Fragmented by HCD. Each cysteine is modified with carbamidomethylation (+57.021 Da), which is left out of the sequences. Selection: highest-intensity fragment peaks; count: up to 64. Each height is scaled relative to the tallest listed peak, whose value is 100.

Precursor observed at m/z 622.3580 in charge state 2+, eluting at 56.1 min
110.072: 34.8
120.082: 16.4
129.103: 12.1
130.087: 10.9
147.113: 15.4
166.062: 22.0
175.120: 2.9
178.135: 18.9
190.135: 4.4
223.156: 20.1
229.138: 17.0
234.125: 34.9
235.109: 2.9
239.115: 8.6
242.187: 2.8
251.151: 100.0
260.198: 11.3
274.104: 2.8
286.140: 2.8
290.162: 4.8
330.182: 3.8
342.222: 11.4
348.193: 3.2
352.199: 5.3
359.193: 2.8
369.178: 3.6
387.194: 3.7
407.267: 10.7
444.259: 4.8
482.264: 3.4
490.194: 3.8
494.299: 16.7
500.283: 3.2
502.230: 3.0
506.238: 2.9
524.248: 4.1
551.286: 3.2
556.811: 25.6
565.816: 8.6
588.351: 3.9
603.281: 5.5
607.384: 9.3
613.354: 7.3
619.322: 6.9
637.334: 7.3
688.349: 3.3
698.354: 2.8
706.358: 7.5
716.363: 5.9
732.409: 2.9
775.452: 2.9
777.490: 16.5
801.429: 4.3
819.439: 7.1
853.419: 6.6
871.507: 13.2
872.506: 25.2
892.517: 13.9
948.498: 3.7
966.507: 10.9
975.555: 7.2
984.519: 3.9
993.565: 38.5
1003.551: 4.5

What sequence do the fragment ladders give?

Charge 2+ and m/z 622.3580 put the neutral mass of the precursor at 1242.701 Da.

The y series is read from the C-terminus and starts from water plus a proton (19.018):
y1 147.113: +128.095 = K
y2 260.198: +113.085 = L/I
y3 407.267: +147.069 = F
y4 494.299: +87.032 = S
y5 607.384: +113.085 = L/I
y7 777.490: +170.106 = a gap consistent with A + V, or G + L/I
y8 892.517: +115.027 = D
y9 993.565: +101.048 = T
Between the last y ion and the whole peptide (MH+): 250.14 = a gap consistent with H + L/I

The b ions, taken from the N-terminus, build up from a proton (1.007):
b2 251.151: +250.144 = a gap consistent with H + L/I
b3 352.199: +101.048 = T
b5 524.248: +172.049 = a gap consistent with D + G
b6 637.334: +113.086 = L/I
b? 984.519: +347.185 = an open gap
Gap from the last b ion to MH+ - H2O: 241.18 = a gap consistent with K + L/I

b 524.248 plus y 777.490 differs from the neutral mass plus two protons by 57.02 = G

What the steps support is <gap 250.144>TDGLLSFLK; they leave the rest open. Read L as L or I.

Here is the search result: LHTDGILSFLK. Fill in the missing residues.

- LH: calculated 250.143, observed 250.144
Total: 1242.697 Da calculated, 1242.701 Da from the precursor.

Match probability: 0.99
Fragment ions: 110.072 imm. H, 120.082 imm. F, 129.103 y1-H2O, 130.087 y1-NH3, 147.113 y1, 223.156 a2, 235.109 int(SF), 239.115 int(HT), 242.187 y2-H2O, 251.151 b2, 260.198 y2, 274.104 int(TDG), 286.140 int(DGI), 330.182 int(LSF-H2O), 348.193 int(LSF), 352.199 b3, 407.267 y3, 494.299 y4, 506.238 b5-H2O, 524.248 b5, 556.811 y10-H2O^2, 565.816 y10^2, 607.384 y5, 613.354 parent-H2O^2, 619.322 b6-H2O, 637.334 b6, 732.409 b7-H2O, 777.490 y7, 819.439 b8-H2O, 892.517 y8, 966.507 b9-H2O, 975.555 y9-H2O, 984.519 b9, 993.565 y9